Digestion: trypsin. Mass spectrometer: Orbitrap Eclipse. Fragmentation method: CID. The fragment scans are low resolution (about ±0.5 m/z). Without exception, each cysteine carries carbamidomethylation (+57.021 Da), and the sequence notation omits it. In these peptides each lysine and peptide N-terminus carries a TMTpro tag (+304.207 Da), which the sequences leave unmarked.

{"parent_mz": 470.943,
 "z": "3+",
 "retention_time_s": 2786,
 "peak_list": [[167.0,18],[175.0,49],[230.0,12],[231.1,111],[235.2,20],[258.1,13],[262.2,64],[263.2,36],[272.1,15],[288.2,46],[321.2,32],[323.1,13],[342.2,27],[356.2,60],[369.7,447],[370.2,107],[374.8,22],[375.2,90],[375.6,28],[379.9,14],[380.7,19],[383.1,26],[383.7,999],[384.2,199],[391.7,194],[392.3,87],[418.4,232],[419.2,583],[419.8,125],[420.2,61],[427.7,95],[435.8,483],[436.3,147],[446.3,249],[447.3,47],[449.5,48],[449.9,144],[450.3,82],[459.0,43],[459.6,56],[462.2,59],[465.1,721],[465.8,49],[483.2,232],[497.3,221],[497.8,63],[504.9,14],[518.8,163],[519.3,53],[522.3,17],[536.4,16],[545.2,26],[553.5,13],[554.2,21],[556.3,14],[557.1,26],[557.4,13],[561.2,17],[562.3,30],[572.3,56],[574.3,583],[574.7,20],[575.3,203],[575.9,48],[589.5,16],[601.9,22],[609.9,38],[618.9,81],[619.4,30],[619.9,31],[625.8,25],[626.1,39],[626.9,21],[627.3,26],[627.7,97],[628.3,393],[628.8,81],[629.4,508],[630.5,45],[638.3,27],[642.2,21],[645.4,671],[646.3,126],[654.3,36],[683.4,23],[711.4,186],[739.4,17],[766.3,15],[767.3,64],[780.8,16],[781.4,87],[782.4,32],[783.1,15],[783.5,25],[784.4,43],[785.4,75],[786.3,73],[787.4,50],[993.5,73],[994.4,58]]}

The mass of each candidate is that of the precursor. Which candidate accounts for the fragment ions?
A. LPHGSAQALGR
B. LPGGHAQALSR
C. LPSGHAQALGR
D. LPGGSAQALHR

Candidate B.

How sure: 0.99
Assignments: 175.0 y1 | 262.2 y2 | 375.2 y3 | 383.7 b5++ | 391.7 y7++ | 418.4 b1 | 419.2 b6++ | 446.3 y4 | 447.3 y4 13C | 465.1 parent-H2O+++ | 483.2 b7++ | 497.3 y10++ or b2-H2O | 518.8 b8++ | 572.3 b3 | 574.3 y5 | 618.9 b10++ | 628.3 y6-NH3 | 629.4 b4 | 630.5 b4 13C | 645.4 y6 | 646.3 y6 13C | 993.5 y10 | 994.4 y10 13C